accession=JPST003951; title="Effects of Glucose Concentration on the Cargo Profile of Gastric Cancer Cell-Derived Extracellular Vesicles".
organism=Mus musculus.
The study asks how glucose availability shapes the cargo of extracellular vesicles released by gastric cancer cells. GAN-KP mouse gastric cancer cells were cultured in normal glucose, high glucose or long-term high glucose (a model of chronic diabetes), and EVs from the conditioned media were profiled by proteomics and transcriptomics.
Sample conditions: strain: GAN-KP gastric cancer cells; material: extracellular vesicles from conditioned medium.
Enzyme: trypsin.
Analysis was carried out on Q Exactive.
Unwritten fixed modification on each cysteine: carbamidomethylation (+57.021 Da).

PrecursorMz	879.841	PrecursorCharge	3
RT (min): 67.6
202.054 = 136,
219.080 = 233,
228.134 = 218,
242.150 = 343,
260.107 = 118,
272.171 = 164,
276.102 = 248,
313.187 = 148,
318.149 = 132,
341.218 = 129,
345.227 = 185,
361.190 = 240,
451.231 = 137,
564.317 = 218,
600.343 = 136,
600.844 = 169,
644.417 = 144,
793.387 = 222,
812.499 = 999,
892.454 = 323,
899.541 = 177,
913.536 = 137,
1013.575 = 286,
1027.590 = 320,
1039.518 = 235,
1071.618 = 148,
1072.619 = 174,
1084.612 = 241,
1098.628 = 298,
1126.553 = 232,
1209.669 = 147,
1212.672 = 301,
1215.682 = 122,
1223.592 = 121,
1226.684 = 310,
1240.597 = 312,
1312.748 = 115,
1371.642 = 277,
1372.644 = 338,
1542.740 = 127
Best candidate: LQAVDKGLFVQLVQANTPASLVGLR (99%)
Modifications: none; Molecular formula: C119H201N33O34; Explained intensity: 40%; Bond coverage: 10 of 24; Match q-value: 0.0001; Organism: Mus musculus; Order not shown by the fragments: L1-Q2, V4-V10, L12-V13, N16-T17, P18-A19, S20-V22, G23-R25
What each peak is: b2 = 242.15 | b3 = 313.19 | internal VQL = 341.22 | y3 = 345.23 | b11(2+) = 600.34 | b11(2+)+i = 600.84 | y6 = 644.42 | y8 = 812.50 | y10 = 1027.59 | b10 = 1071.62 | b10+i = 1072.62 | y11 = 1098.63 | y12-NH3 = 1209.67 | y12 = 1226.68